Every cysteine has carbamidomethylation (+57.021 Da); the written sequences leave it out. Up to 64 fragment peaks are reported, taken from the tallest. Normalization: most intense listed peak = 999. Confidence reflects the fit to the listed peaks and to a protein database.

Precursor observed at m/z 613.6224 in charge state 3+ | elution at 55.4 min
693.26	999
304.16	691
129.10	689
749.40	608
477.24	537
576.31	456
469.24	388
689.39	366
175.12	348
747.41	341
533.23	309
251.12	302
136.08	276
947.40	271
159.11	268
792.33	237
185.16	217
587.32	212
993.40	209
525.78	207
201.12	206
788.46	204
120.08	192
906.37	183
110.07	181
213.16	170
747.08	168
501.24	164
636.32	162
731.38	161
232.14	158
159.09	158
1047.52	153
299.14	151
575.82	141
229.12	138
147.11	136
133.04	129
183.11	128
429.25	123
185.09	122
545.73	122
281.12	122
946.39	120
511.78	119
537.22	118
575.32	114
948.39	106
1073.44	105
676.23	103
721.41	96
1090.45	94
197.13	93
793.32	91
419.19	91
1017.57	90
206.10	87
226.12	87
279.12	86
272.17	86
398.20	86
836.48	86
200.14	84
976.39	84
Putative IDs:
1) KFWSSLPSNVCNDER, probability 99%
Modifications: only the fixed ones; Theoretical neutral mass: 1837.8417 Da; Share of listed intensity explained: 40%; Bonds covered: 10 of 14; Protein's organism: Homo sapiens; Observed mass: 1837.845 Da; Stretches of unproven order: K1-S5
Peak annotations:
693.26	999 [y5]
304.16	691 [y2]
129.10	689 [n/a]
749.40	608 [b6]
477.24	537 [n/a]
576.31	456 [n/a]
469.24	388 [n/a]
689.39	366 [n/a]
175.12	348 [y1]
747.41	341 [n/a]
533.23	309 [y4]
251.12	302 [n/a]
136.08	276 [n/a]
947.40	271 [n/a]
159.11	268 [n/a]
792.33	237 [y6]
185.16	217 [n/a]
587.32	212 [n/a]
993.40	209 [y8]
525.78	207 [n/a]
201.12	206 [n/a]
788.46	204 [n/a]
120.08	192 [F immonium]
906.37	183 [y7]
110.07	181 [n/a]
213.16	170 [n/a]
747.08	168 [n/a]
501.24	164 [n/a]
636.32	162 [b5]
731.38	161 [b6-H2O]
232.14	158 [n/a]
159.09	158 [W immonium]
1047.52	153 [b9]
299.14	151 [internal PSN]
575.82	141 [n/a]
229.12	138 [n/a]
147.11	136 [n/a]
133.04	129 [C(cam) immonium]
183.11	128 [n/a]
429.25	123 [n/a]
185.09	122 [n/a]
545.73	122 [y9++]
281.12	122 [internal PSN-H2O]
946.39	120 [n/a]
511.78	119 [n/a]
537.22	118 [y9-NH3++]
575.32	114 [n/a]
948.39	106 [n/a]
1073.44	105 [n/a]
676.23	103 [y5-NH3]
721.41	96 [n/a]
1090.45	94 [n/a]
197.13	93 [n/a]
793.32	91 [n/a]
419.19	91 [y3]
1017.57	90 [n/a]
206.10	87 [n/a]
226.12	87 [n/a]
279.12	86 [n/a]
272.17	86 [n/a]
398.20	86 [internal PSNV]
836.48	86 [n/a]
200.14	84 [n/a]
976.39	84 [y8-NH3]
Probably mixed in: LDKSQIHDIVLVGGSTR, 3+, precursor 613.34. Ions: b2 229.12, y5 477.24, y6 576.31, y7 689.39, y8 788.46

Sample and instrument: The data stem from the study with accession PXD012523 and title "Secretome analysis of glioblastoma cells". Sample from Homo sapiens. Recorded for this sample: strain: LN308 glioblastoma cell line; material: conditioned medium (secretome); medium: serum-free DMEM; extract: ethanol-precipitated proteins, tryptic digest. Peptides were generated by digestion with trypsin. Data were collected with HCD fragmentation on Q Exactive.